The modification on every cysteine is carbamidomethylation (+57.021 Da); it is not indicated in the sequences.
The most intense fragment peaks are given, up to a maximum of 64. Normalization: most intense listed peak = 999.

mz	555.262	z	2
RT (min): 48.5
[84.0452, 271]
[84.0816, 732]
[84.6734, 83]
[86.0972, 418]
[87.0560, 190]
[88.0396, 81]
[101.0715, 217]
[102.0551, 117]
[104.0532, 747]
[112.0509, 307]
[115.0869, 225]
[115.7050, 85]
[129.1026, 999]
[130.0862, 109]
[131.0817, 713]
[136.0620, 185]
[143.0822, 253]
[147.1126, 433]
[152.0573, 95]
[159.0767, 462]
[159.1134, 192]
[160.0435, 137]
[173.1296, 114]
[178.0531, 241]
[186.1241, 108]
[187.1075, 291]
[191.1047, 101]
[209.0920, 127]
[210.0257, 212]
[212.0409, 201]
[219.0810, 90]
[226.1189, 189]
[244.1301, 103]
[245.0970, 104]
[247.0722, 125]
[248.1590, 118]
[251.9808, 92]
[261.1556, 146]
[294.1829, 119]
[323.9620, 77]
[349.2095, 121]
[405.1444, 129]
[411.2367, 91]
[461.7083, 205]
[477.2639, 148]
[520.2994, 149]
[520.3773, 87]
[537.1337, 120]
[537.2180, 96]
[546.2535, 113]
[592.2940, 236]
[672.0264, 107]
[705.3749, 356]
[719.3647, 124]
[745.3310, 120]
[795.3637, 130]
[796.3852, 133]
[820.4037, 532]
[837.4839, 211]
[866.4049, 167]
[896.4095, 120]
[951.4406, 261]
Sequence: SAMDIDQTTK (prob. 99%)
PTMs: none
Elemental formula: C44H76N12O19S
Theoretical neutral mass: 1108.5070 Da
Explained intensity: 54%
Bonds covered: 8 of 9
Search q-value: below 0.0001
Protein: Chaperone protein ClpB (clpB, Q99VB5)
Measured neutral mass: 1108.509 Da
Fragment assignments: 147.1126 [y1], 248.1590 [y2], 349.2095 [y3], 477.2639 [y4], 592.2940 [y5], 705.3749 [y6], 820.4037 [y7], 951.4406 [y8], 159.0767 [b2], 405.1444 [b4], 129.1026 [y1-18], 130.0862 [y1-17], 131.0817 [a2], 546.2535 [prec-18^2], 84.0452 [imm(Q-17)], 84.0816 [imm(K-17)], 86.0972 [imm(L/I)], 88.0396 [imm(D)], 101.0715 [imm(Q)], 104.0532 [imm(M)]

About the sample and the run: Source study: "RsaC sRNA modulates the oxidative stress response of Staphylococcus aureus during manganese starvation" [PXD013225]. The material is from Staphylococcus aureus. Recorded for this sample: material: cytoplasmic proteins; method: label-free nanoLC-MS/MS. Enzyme: trypsin.